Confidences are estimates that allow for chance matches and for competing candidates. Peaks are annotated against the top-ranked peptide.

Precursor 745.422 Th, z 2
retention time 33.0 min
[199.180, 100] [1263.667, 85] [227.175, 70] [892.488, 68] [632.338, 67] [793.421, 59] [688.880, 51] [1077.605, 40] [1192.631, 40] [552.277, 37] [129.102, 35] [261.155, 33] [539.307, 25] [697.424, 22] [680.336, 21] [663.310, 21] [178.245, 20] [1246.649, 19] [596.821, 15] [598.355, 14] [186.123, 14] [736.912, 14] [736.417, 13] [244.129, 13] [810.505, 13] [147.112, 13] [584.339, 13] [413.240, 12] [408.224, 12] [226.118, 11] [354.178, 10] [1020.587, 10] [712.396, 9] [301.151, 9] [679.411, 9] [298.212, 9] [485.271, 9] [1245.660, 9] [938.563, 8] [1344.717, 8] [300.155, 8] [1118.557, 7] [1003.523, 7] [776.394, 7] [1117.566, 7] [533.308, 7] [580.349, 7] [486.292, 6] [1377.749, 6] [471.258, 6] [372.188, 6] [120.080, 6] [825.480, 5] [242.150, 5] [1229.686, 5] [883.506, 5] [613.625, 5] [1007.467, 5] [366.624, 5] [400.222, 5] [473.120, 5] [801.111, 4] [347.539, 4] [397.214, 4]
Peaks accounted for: y1 +K (147.11); y2 +N (261.16); y3 +F (408.22); y5 +GS (552.28); y6 +Q (680.34); y7 +L (793.42); y7²⁺ (397.21); y8 +V (892.49); y9 +K (1020.59); y10 +G (1077.61); y10²⁺ (539.31); y11 +D (1192.63); y11²⁺ (596.82); y12 +A (1263.67); y12²⁺ (632.34); y13²⁺ +L (688.88); b2 +IL (227.18); b3 +A (298.21); b4 +D (413.24); b6 +GK (598.36); b7 +V (697.42); b8 +L (810.51); b9 +Q (938.56); b12 +GSF (1229.69); y1-H2O (129.10); y2-NH3 (244.13); y6-NH3 (663.31); y7-NH3 (776.39); y12-H2O (1245.66); y12-NH3 (1246.65); b6-H2O (580.35); b7-H2O (679.41); a2 (199.18); precursor-H2O²⁺ (736.42); precursor-NH3²⁺ (736.91); internal GK (186.12); internal LQ (242.15); internal LAD (300.16); internal DGK (301.15); internal ADGK (372.19); internal DGKV (400.22); imm F (120.08)
Sequence: ILADGKVLQGSFNK (confidence 0.99)
PTMs: none
Calculated mass: 1488.8300 Da
Explained intensity: 86%
Bond coverage: 12 of 13

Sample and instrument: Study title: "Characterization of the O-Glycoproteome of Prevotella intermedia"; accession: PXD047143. Taxonomy: Prevotella intermedia ATCC 25611 = DSM 20706. Conditions of this sample: strain: ATCC 25611. Digestion protease: trypsin. Tandem mass spectra were obtained on Orbitrap Fusion Lumos.